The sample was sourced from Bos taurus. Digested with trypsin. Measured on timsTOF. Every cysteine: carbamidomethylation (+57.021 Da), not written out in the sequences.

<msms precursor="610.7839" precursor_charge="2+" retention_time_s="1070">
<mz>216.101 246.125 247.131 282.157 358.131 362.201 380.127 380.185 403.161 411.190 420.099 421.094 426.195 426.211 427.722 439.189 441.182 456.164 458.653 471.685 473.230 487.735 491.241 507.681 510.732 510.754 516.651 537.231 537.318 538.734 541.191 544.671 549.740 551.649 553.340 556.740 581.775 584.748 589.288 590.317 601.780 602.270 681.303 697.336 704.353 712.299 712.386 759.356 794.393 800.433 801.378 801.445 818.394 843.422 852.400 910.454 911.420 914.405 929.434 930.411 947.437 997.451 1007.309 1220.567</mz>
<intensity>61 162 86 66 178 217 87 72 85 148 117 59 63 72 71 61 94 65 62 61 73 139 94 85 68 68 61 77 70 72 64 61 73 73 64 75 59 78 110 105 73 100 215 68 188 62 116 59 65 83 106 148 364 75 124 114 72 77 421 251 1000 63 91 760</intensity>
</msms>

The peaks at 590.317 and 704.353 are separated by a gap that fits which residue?
Spacing 114.036 -> asparagine (N), residue mass 114.043.

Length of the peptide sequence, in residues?
Its length is 10 residues.

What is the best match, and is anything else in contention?
SWENNVESQK, 0.90

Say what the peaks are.
246.125 -> a2, 358.131 -> internal-ENN, 362.201 -> y3, 403.161 -> b3, 473.230 -> y4-H2O, 491.241 -> y4, 590.317 -> y5, 602.270 -> precursor-NH3++, 704.353 -> y6, 712.299 -> b6-H2O, 818.394 -> y7, 929.434 -> y8-H2O, 930.411 -> y8-NH3, 947.437 -> y8

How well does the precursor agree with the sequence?
The calculated m/z is 610.7807, so the error is +5.2 ppm.

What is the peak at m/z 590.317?
The peak at m/z 590.317 is assigned to y5, which represents the last 5 residues (VESQK), charge 1+.